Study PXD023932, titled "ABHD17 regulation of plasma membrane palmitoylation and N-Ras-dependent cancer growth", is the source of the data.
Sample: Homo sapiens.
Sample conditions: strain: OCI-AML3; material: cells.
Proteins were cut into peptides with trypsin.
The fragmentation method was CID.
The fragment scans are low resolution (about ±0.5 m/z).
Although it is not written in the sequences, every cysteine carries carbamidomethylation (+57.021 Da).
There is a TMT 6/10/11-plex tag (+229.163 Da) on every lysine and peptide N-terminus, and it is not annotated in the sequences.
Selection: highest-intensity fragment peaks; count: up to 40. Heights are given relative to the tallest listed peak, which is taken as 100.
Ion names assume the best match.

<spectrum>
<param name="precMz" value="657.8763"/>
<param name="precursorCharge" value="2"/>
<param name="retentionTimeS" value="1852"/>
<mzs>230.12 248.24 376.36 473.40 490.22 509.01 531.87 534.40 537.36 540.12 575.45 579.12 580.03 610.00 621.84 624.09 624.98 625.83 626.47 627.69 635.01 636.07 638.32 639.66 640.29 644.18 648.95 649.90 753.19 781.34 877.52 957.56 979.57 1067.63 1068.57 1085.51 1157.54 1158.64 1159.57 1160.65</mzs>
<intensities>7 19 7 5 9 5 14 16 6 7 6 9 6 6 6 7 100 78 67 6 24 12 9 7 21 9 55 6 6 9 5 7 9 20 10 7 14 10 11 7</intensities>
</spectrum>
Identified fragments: 648.95 = precursor-H2O(2+); 534.40 = y3; 781.34 = b5; 376.36 = y1; 537.36 = b3; 877.52 = y6
Suggested sequence: HAVS(fo)EGTK (0.35)
Neutral mass: 1313.738 Da